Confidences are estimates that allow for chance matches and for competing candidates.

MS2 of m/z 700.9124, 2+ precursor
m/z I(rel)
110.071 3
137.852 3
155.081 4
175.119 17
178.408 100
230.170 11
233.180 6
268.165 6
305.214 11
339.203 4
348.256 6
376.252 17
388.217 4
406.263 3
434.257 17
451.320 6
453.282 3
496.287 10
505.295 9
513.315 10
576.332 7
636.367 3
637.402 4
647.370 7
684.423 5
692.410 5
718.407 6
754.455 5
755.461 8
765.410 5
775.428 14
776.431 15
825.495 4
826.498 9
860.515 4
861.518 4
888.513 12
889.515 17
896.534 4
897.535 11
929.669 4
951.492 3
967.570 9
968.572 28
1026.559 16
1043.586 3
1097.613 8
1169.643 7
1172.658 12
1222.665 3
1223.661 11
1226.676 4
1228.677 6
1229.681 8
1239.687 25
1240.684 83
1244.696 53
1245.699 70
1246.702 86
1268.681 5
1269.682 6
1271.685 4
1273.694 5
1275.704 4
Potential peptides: {"[+304.2071]-EAAAAGLPGLAR": 0.99}
Modified residues: a TMTpro tag on the N-terminus | Chemical formula: C55[13C]7H106N16[15N]2O18 | Theoretical neutral mass: 1399.8108 Da | Bonds covered: 8 of 11 | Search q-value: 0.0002 | Source protein: Carboxypeptidase D (CPD, O75976) | Residues: 70-81 | Stretches of unproven order: P8-A11
Labelled peaks:
| m/z | ion |
|---|---|
| 175.119 | y1 |
| 513.315 | y5 |
| 754.455 | y8 |
| 825.495 | y9 |
| 896.534 | y10 |
| 967.570 | y11 |
| 434.257 | b1 |
| 505.295 | b2 |
| 576.332 | b3 |
| 647.370 | b4 |
| 718.407 | b5 |
| 775.428 | b6 |
| 888.513 | b7 |
| 496.287 | y5-NH3 |
| 406.263 | a1 |
| 860.515 | a7 |
| 305.214 | whole tag |
| 861.518 | a7 iso1 |

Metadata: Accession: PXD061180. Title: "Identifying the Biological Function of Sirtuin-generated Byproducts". The specimen is from Homo sapiens. The peptides result from digestion with trypsin. Spectra from Orbitrap Fusion Lumos, fragmentation method HCD.